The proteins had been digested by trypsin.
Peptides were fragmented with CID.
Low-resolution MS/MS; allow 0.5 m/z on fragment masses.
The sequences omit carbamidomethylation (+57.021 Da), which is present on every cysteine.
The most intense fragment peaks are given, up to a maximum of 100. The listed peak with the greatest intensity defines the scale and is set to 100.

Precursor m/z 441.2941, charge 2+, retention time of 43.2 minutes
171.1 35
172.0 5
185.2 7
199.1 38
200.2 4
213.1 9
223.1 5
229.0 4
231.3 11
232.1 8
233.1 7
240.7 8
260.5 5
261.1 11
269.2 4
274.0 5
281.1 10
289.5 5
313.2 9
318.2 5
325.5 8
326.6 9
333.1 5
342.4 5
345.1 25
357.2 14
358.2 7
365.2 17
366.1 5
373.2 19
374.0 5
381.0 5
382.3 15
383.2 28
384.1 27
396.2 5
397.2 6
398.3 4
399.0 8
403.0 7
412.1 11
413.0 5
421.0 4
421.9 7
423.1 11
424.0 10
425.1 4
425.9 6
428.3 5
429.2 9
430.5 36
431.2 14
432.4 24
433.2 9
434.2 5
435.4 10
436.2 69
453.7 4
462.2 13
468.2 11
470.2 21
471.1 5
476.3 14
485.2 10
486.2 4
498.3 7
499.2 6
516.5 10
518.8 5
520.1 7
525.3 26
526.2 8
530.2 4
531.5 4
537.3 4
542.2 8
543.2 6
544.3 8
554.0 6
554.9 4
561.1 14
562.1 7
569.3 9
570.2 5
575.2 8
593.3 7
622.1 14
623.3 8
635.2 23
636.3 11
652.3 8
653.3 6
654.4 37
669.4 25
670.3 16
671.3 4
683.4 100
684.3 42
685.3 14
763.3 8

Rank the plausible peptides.
VVNVLPLK
Confidence in the match: probable

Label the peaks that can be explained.
357.2 y3 | 470.2 y4 | 569.3 y5 | 683.4 y6 | 199.1 b2 | 313.2 b3 | 412.1 b4 | 525.3 b5 | 171.1 a2 | 432.4 precursor-H2O^2 | 471.1 y4 M+1 | 526.2 b5 M+1 | 570.2 y5 M+1 | 684.3 y6 M+1